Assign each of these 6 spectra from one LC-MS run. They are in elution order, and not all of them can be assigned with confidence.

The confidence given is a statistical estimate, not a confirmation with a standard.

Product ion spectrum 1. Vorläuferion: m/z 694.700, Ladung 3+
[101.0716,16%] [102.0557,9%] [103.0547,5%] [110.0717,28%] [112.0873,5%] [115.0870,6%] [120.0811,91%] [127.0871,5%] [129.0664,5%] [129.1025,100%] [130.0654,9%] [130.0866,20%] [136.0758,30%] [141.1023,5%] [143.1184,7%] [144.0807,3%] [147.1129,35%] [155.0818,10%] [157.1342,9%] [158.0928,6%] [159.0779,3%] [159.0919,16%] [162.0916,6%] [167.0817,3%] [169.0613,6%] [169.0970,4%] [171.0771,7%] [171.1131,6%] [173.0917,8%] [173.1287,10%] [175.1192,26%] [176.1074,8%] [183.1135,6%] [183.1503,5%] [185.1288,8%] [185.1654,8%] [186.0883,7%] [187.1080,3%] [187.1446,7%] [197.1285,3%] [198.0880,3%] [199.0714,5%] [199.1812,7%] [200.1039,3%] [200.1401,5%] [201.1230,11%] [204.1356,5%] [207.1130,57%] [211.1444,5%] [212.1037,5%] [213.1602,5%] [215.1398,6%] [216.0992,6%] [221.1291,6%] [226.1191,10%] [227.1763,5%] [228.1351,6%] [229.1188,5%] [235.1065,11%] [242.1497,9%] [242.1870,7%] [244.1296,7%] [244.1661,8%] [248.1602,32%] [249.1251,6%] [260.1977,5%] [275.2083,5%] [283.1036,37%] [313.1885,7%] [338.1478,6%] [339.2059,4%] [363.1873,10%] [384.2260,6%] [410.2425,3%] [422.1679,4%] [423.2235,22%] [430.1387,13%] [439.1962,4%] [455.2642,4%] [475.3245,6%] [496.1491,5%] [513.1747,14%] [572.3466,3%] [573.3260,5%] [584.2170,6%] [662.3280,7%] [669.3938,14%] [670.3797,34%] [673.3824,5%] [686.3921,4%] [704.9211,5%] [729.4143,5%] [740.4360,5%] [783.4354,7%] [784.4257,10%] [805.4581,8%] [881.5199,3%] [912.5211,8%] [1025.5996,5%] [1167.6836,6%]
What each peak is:
- y1, 147.1129
- y2, 248.1602
- y3, 363.1873
- y5, 573.3260
- y6, 670.3797
- y7, 784.4257
- y8, 912.5211
- y9, 1025.5996
- y11, 1167.6836
- y13^2, 704.9211
- y14^2, 740.4360
- b2, 186.0883
- y1-H2O, 129.1025
- y1-NH3, 130.0866
- y3-H2O^2, 173.0917
- b2-NH3, 169.0613
- b3-NH3, 283.1036
- a1, 101.0716
- a2, 158.0928
- int TAA-H2O, 226.1191
- int TAA, 244.1296
- int ALQ, 313.1885
- int AALQ, 384.2260
- int PPIN[+0.9840], 423.2235
Rank 1: QGNMTAALQAALKNPPIN[+0.9840]TK (90%)
Modified residues: deamidation on N18 | Calculated monoisotopic mass: 2081.0939 Da | Intensity explained: 38% | Bonds covered: 12 of 19 | Measured neutral mass: 2081.078 Da

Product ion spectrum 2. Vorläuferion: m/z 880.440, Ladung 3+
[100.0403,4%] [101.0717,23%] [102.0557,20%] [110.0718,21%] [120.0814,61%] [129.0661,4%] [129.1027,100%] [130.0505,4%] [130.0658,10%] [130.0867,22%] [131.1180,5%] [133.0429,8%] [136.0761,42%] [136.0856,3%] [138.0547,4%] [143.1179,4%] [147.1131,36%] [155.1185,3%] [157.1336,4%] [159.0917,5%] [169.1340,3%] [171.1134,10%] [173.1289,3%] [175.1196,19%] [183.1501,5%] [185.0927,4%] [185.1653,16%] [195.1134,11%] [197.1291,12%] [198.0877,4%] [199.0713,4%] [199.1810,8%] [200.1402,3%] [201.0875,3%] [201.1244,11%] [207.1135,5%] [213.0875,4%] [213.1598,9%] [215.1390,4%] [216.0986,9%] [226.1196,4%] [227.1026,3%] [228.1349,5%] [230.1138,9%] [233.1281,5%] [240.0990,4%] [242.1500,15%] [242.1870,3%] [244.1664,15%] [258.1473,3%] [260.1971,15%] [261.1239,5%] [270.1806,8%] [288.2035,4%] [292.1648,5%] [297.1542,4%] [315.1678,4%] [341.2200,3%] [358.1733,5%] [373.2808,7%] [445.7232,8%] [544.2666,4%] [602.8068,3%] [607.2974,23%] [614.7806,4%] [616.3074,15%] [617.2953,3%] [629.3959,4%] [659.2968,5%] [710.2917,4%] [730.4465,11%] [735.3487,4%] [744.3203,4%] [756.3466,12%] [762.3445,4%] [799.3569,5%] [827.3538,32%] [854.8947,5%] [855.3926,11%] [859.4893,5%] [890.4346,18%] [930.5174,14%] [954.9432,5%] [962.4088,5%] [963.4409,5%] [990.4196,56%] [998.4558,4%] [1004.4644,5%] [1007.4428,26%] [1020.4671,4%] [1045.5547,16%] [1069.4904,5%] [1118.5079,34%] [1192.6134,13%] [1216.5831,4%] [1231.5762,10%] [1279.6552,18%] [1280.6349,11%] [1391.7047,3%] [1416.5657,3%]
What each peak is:
- y1, 147.1131
- y2, 260.1971
- y3, 373.2808
- y5, 629.3959
- y6, 730.4465
- y7, 859.4893
- y8, 930.5174
- y9, 1045.5547
- y10, 1192.6134
- y11, 1279.6552
- b14^2, 855.3926
- y1-H2O, 129.1027
- y1-NH3, 130.0867
- y2-H2O, 242.1870
- int TQQ, 358.1733
- int PSREEY, 762.3445
- imm. Q, 101.0717
- imm. E, 102.0557
- imm. F, 120.0814
- imm. Y, 136.0761
Rank 1: [+43.0058]-GEPSREEYKIQSFDAETQQLLK (90%)
Modified residues: carbamylation on the N-terminus | Calculated monoisotopic mass: 2638.2875 Da | Intensity explained: 40% | Bonds covered: 10 of 21 | Measured neutral mass: 2638.298 Da

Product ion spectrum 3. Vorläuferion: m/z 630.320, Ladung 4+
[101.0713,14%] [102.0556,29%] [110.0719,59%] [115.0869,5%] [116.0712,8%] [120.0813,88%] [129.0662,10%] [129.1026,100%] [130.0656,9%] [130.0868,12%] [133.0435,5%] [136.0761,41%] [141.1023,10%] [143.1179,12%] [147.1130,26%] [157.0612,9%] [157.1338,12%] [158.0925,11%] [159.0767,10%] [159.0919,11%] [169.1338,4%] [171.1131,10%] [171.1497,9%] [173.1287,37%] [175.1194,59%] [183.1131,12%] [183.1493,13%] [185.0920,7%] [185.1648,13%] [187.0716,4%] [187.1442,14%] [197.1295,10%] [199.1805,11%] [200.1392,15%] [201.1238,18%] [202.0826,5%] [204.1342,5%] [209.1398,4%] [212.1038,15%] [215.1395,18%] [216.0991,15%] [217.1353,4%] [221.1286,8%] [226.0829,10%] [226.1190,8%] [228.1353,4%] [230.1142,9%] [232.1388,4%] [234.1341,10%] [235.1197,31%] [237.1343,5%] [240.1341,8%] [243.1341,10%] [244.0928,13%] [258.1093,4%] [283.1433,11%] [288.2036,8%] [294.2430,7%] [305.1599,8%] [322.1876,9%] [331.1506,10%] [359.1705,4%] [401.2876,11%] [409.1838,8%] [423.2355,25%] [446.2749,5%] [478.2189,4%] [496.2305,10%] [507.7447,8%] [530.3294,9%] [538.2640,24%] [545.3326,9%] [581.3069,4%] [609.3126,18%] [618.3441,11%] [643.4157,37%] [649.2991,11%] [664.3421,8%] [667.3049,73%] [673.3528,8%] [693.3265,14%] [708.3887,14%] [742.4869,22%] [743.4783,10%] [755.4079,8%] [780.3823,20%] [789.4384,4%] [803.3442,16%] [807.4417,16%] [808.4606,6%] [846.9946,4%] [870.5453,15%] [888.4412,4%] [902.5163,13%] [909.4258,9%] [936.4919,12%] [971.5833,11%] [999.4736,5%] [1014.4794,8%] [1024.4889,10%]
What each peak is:
- y1, 175.1194
- y2, 322.1876
- y3, 423.2355
- y4, 538.2640
- y5, 667.3049
- y6, 780.3823
- y7, 909.4258
- b2, 235.1197
- b4, 496.2305
- b5, 609.3126
- b5^2, 305.1599
- b6, 708.3887
- b7, 807.4417
- b8, 936.4919
- y1-NH3, 158.0925
- y5-H2O, 649.2991
- b3-H2O, 331.1506
- b4-H2O, 478.2189
- b7-H2O, 789.4384
- b10-H2O^2, 581.3069
- int PNF, 359.1705
- imm. E, 102.0556
- imm. H, 110.0719
- imm. F, 120.0813
Rank 1: HPNFLVVEKDTTINEIEDTFR via the M+1 peak (75%) or HPNFLVVEKDTTIN[+0.9840]EIEDTFR (15%)
A deamidated peptide is hard to tell from a heavier isotope of the unmodified one.
Measured neutral mass: 2517.251 Da (M+1 peak)

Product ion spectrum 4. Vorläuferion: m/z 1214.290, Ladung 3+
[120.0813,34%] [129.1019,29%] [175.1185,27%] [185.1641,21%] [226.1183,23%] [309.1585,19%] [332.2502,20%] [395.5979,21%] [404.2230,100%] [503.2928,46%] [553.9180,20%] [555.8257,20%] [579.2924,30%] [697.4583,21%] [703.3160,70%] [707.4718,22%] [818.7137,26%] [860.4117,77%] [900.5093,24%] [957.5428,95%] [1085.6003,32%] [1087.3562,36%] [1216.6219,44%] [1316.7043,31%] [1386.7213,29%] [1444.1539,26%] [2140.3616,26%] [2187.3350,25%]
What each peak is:
- y1, 175.1185
- y3, 404.2230
- y4, 503.2928
- y8, 900.5093
- y9, 957.5428
- y10, 1085.6003
- y11, 1216.6219
- y13, 1386.7213
- b10, 860.4117
- imm. F, 120.0813
Rank 1: FGAGATAGNIPPPPPGC[+57.0215]PPNAAQLAVMQGANVLVTQR via the M+1 peak (60%) or anything else (40%)
Measured neutral mass: 3639.848 Da (M+1 peak)

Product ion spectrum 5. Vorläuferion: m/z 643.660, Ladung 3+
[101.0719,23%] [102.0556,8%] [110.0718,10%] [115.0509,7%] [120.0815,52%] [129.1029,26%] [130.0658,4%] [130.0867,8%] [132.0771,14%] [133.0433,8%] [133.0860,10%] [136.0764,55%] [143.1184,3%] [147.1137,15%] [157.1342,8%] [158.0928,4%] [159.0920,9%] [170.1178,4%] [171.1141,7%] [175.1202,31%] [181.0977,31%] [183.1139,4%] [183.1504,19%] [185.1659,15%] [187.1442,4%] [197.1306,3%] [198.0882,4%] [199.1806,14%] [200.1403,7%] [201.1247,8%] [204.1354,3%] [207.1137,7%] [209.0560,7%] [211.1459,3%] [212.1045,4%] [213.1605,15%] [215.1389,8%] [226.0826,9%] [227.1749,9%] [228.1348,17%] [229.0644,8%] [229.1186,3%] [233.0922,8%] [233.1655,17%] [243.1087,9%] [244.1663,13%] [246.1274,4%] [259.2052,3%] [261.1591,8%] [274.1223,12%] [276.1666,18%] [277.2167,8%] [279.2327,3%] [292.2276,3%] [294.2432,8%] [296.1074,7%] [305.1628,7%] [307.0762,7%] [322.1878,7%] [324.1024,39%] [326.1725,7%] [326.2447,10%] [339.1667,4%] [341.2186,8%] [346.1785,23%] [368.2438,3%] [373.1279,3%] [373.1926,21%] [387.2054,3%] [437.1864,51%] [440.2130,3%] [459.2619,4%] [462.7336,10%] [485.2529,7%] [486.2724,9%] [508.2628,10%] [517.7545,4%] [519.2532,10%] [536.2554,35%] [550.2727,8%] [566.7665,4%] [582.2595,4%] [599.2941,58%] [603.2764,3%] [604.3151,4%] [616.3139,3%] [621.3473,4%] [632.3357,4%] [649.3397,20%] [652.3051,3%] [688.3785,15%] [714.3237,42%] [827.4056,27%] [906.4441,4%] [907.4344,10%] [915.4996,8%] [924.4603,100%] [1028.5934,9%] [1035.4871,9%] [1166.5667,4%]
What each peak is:
- y1, 175.1202
- y2, 322.1878
- y3, 485.2529
- y4, 599.2941
- y5, 714.3237
- y6, 827.4056
- y7, 924.4603
- y7^2, 462.7336
- y9, 1166.5667
- b2, 324.1024
- b3, 437.1864
- b4, 536.2554
- b5, 649.3397
- y1-NH3, 158.0928
- y2-NH3, 305.1628
- y7-H2O, 906.4441
- y7-NH3, 907.4344
- y8-NH3, 1035.4871
- y8-H2O^2, 517.7545
- a2, 296.1074
- a4, 508.2628
- a5, 621.3473
- int PL-CO, 183.1504
- int LV-CO, 185.1659
- int IL-CO, 199.1806
- int LN-CO, 200.1403
- int LD-CO, 201.1247
- int PL, 211.1459
- int LV, 213.1605
- int IL, 227.1749
- int LN, 228.1348
- int LD, 229.1186
- int NQ, 243.1087
- int C[+57.0215]L-CO, 246.1274
- int C[+57.0215]L, 274.1223
- int PLD, 326.1725
- int LVI, 326.2447
- int ILN, 341.2186
- int C[+57.0215]LV, 373.1926
- int PLDN, 440.2130
- int C[+57.0215]LVI, 486.2724
- int PLDNY, 603.2764
- imm. Q, 101.0719
- imm. F, 120.0815
- imm. C(cam), 133.0433
- imm. Y, 136.0764
Rank 1: YC[+57.0215]LVILNQPLDNYFR via the M+1 peak (55%) or YC[+57.0215]LVILN[+0.9840]QPLDNYFR (25%) or YC[+57.0215]LVILNQ[+0.9840]PLDNYFR (10%)
Measured neutral mass: 1927.958 Da (M+1 peak)

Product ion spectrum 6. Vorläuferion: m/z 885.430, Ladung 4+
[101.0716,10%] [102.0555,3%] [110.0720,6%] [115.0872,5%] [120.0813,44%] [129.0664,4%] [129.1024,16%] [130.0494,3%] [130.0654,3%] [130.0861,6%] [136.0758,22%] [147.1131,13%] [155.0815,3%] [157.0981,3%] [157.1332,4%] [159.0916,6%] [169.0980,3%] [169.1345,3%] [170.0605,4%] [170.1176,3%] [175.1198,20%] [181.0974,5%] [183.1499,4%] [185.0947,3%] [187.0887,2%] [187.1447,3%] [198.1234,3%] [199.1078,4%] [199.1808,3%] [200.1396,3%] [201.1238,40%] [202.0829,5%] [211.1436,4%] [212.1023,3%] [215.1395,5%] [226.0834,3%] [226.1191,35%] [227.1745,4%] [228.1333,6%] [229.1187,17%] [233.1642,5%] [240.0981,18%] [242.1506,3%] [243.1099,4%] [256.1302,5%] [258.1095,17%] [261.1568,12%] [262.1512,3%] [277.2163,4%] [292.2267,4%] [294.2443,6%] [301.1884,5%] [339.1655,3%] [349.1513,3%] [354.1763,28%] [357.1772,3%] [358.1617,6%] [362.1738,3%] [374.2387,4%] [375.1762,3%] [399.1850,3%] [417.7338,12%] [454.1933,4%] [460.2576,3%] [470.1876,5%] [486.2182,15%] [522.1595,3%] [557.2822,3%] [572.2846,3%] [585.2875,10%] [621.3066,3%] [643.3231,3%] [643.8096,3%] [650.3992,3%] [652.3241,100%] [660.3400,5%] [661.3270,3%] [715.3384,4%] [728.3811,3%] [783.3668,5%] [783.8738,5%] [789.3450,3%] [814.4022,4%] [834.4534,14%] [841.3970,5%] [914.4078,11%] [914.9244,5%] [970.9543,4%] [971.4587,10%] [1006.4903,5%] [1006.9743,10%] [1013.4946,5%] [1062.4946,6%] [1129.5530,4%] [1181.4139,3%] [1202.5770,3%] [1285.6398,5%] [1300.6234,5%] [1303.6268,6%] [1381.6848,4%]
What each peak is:
- y1, 175.1198
- y7, 834.4534
- y7^2, 417.7338
- y11, 1303.6268
- y11^2, 652.3241
- y13^2, 783.3668
- y15^2, 914.4078
- y16^2, 970.9543
- y17^2, 1006.4903
- y22^2, 1300.6234
- b2, 229.1187
- b3, 358.1617
- b4, 486.2182
- b5, 585.2875
- y11-H2O, 1285.6398
- y11-H2O^2, 643.3231
- y11-NH3^2, 643.8096
- b12-NH3, 1381.6848
- a2, 201.1238
- int PT-H2O, 181.0974
- int PQ-CO, 198.1234
- int PT, 199.1078
- int QV-CO, 200.1396
- int PQ, 226.1191
- int QV, 228.1333
- int EQ-H2O, 240.0981
- int EQ, 258.1095
- int EQV-H2O, 339.1655
- int PQQ, 354.1763
- int EQV, 357.1772
- int PTY, 362.1738
- int QALF, 460.2576
- int DPQE, 470.1876
- int PQQPTY, 715.3384
- imm. Q, 101.0716
- imm. E, 102.0555
- imm. F, 120.0813
- imm. Y, 136.0758
- y13^2 isotope, 783.8738
- y16^2 isotope, 971.4587
Rank 1: DIEQVPQQPTYVQALFDFDPQEDGELGFRR via the M+1 peak (90%)
Modified residues: none | Calculated monoisotopic mass: 3536.6848 Da | Intensity explained: 66% | Bonds covered: 12 of 29 | Measured neutral mass: 3537.691 Da (M+1 peak)

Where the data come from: The biological material was derived from Homo sapiens. Conditions of this sample: material: peripheral blood mononuclear cells; treatment: inflammatory stimulation; extract: cytoplasmic protein fraction; method: Q Exactive, shotgun LC-MS/MS. Protease: trypsin. Ion dissociation was performed by HCD.